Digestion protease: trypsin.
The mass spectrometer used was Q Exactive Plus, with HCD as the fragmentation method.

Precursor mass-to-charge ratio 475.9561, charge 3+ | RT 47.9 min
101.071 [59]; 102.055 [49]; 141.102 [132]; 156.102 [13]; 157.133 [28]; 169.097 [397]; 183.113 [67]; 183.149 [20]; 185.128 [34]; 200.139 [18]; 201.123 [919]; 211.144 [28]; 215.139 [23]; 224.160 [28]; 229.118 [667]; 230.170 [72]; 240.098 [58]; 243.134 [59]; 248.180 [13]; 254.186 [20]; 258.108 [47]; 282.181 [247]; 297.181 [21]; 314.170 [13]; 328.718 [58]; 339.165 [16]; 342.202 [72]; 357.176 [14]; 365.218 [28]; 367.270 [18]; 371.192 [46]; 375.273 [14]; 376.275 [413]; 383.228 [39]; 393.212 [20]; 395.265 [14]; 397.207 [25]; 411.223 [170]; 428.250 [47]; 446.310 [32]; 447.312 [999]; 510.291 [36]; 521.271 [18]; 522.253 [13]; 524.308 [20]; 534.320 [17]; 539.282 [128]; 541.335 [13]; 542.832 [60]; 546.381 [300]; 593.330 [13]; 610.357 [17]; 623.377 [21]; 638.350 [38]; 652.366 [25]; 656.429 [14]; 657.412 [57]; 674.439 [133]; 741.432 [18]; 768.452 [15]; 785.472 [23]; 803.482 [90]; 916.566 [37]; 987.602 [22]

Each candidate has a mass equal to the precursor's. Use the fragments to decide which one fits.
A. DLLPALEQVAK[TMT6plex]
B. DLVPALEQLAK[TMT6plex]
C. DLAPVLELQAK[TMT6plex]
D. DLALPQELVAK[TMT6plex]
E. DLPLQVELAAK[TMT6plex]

Result: A, DLLPALEQVAK[TMT6plex]. The counts of b and y ions that match are 13 for A, 4 for B, 5 for C, 8 for D and 5 for E.

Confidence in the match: 99%
Fragment matches: y2 (447.31) | a2 (201.12) | b2 (229.12) | y1 (376.28) | internal-PA (169.10) | y3 (546.38) | internal-LPA (282.18) | internal-PALE (411.22) | y4 (674.44) | internal-PA-CO (141.10) | internal-PALEQ (539.28) | y5 (803.48) | whole tag (230.17) | b3 (342.20) | y8++ (542.83) | internal-LE (243.13) | imm. Q (101.07) | internal-EQ-H2O (240.10) | y4-NH3 (657.41) | imm. E (102.06) | internal-EQ (258.11) | internal-LEQ (371.19) | internal-PALEQV (638.35) | y6 (916.57) | b5 (510.29) | internal-AL (185.13) | y2++ (224.16) | internal-LP (211.14) | internal-AL-CO (157.13) | y5-H2O (785.47) | internal-LE-CO (215.14) | y7 (987.60) | b6 (623.38) | internal-LP-CO (183.15) | y8-NH3++ (534.32) | internal-EQV-H2O (339.17) | internal-LLPA (395.27) | internal-EQV (357.18) | y4-H2O (656.43) | internal-ALE (314.17)